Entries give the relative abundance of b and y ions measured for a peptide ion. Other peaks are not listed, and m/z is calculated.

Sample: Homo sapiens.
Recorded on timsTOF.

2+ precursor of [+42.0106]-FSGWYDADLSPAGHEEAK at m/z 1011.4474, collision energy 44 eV
334.1397 <71.0> (b3)
476.2351 <34.4> (y4)
520.2191 <54.2> (b4)
613.2940 <100.0> (y5)
670.3155 <47.3> (y6)
798.3093 <84.7> (b6)
838.4053 <50.4> (y8)
869.3464 <23.7> (b7)
925.4374 <39.7> (y9)
984.3734 <66.4> (b8)
1038.5215 <73.3> (y10)
1097.4574 <20.6> (b9)
1153.5483 <49.6> (y11)
1184.4895 <28.2> (b10)
1339.6124 <65.6> (y13)

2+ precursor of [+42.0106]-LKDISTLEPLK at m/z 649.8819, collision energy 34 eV
284.1969 <75.7> (b2)
357.2496 <85.6> (y3)
399.2238 <47.8> (b3)
486.2922 <84.7> (y4)
512.3079 <62.2> (b4)
599.3399 <77.5> (b5)
700.4240 <54.1> (y6)
787.4560 <81.1> (y7)
813.4716 <93.7> (b7)
900.5400 <100.0> (y8)
942.5142 <53.2> (b8)
1015.5670 <89.2> (y9)
1143.6620 <43.2> (y10)

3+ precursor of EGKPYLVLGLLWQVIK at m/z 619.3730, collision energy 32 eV
359.2653 <32.3> (y3)
394.2211 <12.2> (b7^2)
412.2191 <19.6> (b4)
450.7631 <12.2> (b8^2)
479.2738 <23.4> (b9^2)
487.3239 <11.7> (y4)
535.3420 <19.4> (y9^2)
535.8159 <17.5> (b10^2)
575.2824 <20.6> (b5)
592.3579 <13.8> (b11^2)
673.4032 <100.0> (y5)
688.3665 <83.9> (b6)
771.4763 <14.0> (y13^2)
786.4872 <61.9> (y6)
787.4349 <39.7> (b7)
899.5713 <10.0> (y7)
900.5189 <7.9> (b8)
956.5928 <48.1> (y8)
957.5404 <38.3> (b9)
1069.6769 <12.2> (y9)
1070.6245 <15.6> (b10)
1168.7452 <16.4> (y10)
1369.7878 <10.7> (b12)

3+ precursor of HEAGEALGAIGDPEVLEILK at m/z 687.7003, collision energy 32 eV
354.6692 <68.3> (b7^2)
373.2809 <27.5> (y3)
383.1799 <79.3> (b8^2)
418.6985 <63.5> (b9^2)
470.7893 <100.0> (y8^2)
475.2405 <57.1> (b10^2)
502.3235 <22.8> (y4)
524.2100 <46.6> (b5)
528.3028 <84.1> (y9^2)
561.2647 <39.2> (b12^2)
595.2471 <82.5> (b6)
613.3555 <72.0> (y11^2)
615.4076 <15.9> (y5)
648.8741 <43.9> (y12^2)
708.3311 <68.8> (b7)
714.4760 <44.4> (y6)
723.8466 <10.1> (b15^2)
733.9269 <56.6> (y14^2)
765.3526 <79.9> (b8)
836.3897 <65.1> (b9)
843.5186 <39.2> (y7)
940.5714 <55.0> (y8)
949.4738 <40.7> (b10)
1006.4952 <34.9> (b11)
1055.5983 <16.9> (y9)
1112.6198 <77.8> (y10)
1121.5222 <15.3> (b12)
1225.7039 <56.1> (y11)
1296.7410 <29.1> (y12)
1353.7625 <32.8> (y13)

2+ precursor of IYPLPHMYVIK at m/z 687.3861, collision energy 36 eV
260.1969 <45.9> (y2)
277.1547 <32.6> (b2)
374.2074 <33.5> (b3)
522.3286 <48.6> (y4)
653.3691 <33.5> (y5)
790.4280 <34.4> (y6)
852.4437 <22.5> (b7)
887.4808 <100.0> (y7)
1000.5648 <17.9> (y8)
1097.6176 <43.1> (y9)
1114.5754 <37.2> (b9)

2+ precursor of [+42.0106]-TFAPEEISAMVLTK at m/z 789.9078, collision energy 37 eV
248.1605 <33.0> (y2)
291.1339 <65.0> (b2)
361.2445 <38.9> (y3)
362.1711 <72.4> (b3)
459.2238 <27.6> (b4)
460.3130 <24.6> (y4)
588.2664 <39.9> (b5)
591.3535 <36.9> (y5)
662.3906 <56.6> (y6)
717.3090 <27.1> (b6)
749.4226 <100.0> (y7)
830.3931 <32.0> (b7)
862.5067 <37.9> (y8)
917.4251 <59.6> (b8)
991.5493 <33.0> (y9)
1120.5918 <51.2> (y10)
1217.6447 <95.6> (y11)
1218.5710 <33.5> (b11)
1288.6818 <35.5> (y12)